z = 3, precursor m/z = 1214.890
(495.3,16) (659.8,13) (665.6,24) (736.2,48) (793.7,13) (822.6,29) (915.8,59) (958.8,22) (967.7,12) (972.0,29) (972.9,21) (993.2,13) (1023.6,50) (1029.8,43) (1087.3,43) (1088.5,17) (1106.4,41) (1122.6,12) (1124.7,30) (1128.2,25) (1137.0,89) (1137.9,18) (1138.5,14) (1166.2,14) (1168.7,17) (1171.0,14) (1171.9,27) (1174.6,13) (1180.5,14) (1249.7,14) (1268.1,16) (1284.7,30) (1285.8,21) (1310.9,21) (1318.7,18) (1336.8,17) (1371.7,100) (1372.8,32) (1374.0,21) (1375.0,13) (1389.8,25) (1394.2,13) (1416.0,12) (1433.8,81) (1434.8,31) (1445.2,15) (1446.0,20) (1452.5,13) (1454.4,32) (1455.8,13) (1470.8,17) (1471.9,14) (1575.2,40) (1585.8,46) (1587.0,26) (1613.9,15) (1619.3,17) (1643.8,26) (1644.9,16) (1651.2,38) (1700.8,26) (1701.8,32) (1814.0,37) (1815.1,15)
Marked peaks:
y(4): 495.3
y(10): 1023.6
y(11) +T: 1124.7
y(12) +C(+57.02): 1284.7
y(13) +S: 1371.7
y(14) +V: 1470.8
y(14) 2+: 736.2
y(15) +D: 1585.8
y(15) 2+: 793.7
y(16) +D: 1700.8
y(17) +L: 1814.0
y(31) 2+: 1651.2
b(12): 1174.6
b(14) +GS: 1318.7
b(15) +D: 1433.8
b(17) +PI: 1643.8
b(17) 2+: 822.6
b(18) 2+ +W: 915.8
b(19) 2+ +L: 972.0
b(20) 2+ +D: 1029.8
b(21) 2+ +D: 1087.3
b(22) 2+ +V: 1137.0
b(23) 2+ +S: 1180.5
b(25) 2+ +C(+57.02)T: 1310.9
b(27) 2+ +GT: 1389.8
b(28) 2+ +E: 1454.4
b(31) 2+ +AGL: 1575.2
y(12) iso1: 1285.8
y(13) iso1: 1372.8
b(15) iso1: 1434.8
y(14) iso1: 1471.9
b(17) iso1: 1644.9
y(16) iso1: 1701.8
y(17) iso1: 1815.1
Candidate: ALSAPHGAHFGQGSDPIWLDDVSC(+57.02)TGTEAGLSTC(+57.02)K (confidence 99%)
Molecular formula: C155H236N44O54S2 | Calculated mass: 3641.6515 Da | Share of listed intensity explained: 69% | Backbone bonds with an ion: 16 of 34 | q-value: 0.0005 | Measured neutral mass: 3641.648 Da

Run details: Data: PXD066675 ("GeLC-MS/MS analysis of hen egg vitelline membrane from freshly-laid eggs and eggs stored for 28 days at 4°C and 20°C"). The sample is from Gallus gallus. The study asks how the proteome of the hen egg vitelline membrane changes during 28 days of egg storage at 4 °C and at 20 °C. Membranes from freshly laid eggs and from stored eggs were pooled (six pools of four eggs per condition) and analysed by label-free GeLC-MS/MS in technical triplicate. Recorded for this sample: strain: Lohmann Tradition laying hens; material: egg vitelline membrane; time: 28 days storage; treatment: storage at 4 °C. The enzyme used for digestion was trypsin. The spectra were recorded on LTQ Orbitrap Velos. Low-resolution MS/MS; allow 0.5 m/z on fragment masses.